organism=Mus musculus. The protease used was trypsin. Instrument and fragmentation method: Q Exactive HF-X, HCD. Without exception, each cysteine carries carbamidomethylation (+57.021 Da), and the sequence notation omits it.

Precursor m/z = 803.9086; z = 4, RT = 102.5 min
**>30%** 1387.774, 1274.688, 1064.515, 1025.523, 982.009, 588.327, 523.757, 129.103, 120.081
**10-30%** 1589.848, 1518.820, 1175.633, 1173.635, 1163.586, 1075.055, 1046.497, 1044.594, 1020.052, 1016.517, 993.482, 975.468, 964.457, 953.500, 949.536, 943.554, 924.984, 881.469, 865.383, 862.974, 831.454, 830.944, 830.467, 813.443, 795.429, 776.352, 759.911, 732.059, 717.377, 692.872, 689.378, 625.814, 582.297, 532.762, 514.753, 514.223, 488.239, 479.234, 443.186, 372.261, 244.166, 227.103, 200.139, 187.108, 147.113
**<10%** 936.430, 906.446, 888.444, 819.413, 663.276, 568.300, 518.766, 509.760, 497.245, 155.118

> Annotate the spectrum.
y1 +K	147.113
y2 +P	244.166
y3 +K	372.261
y5 +TD	588.327
y6 +E	717.377
y7 +I	830.467
y8 +I	943.554
y9 +T	1044.594
y10 +E	1173.635
y11 +T	1274.688
y12 +I	1387.774
y13 +M	1518.820
y13^2	759.911
y14 +A	1589.848
y14^2	795.429
y15^2 +A	830.944
y16^2 +T	881.469
y17^2 +S	924.984
y18^2 +G	953.500
y19^2 +G	982.009
y20^2 +S	1025.523
y21^2 +V	1075.055
b2 +KA	200.139
b9	819.413
b10 +S	906.446
b11 +S	993.482
b11^2	497.245
b12 +A	1064.515
b12^2	532.762
b13 +V	1163.586
b13^2	582.297
b14^2 +S	625.814
y1-H2O	129.103
y7-NH3	813.443
y20-H2O^2	1016.517
b10-H2O	888.444
b11-H2O	975.468
b11-H2O^2	488.239
b12-H2O	1046.497
b12-H2O^2	523.757
VS internal	187.108
immonium F	120.081

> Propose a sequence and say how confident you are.
KAPGFGGFGSSAVSGGSTAAMITETIIETDKPK (99%)

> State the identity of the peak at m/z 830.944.
The peak at m/z 830.944 comes from y15^2, that is, the last 15 residues (AAMITETIIETDKPK), charge 2+.

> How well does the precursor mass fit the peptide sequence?
By calculation the m/z is 803.9091, which means an error of -0.6 ppm.

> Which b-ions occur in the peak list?
b2, b9, b10, b11, b12, b13 and b14.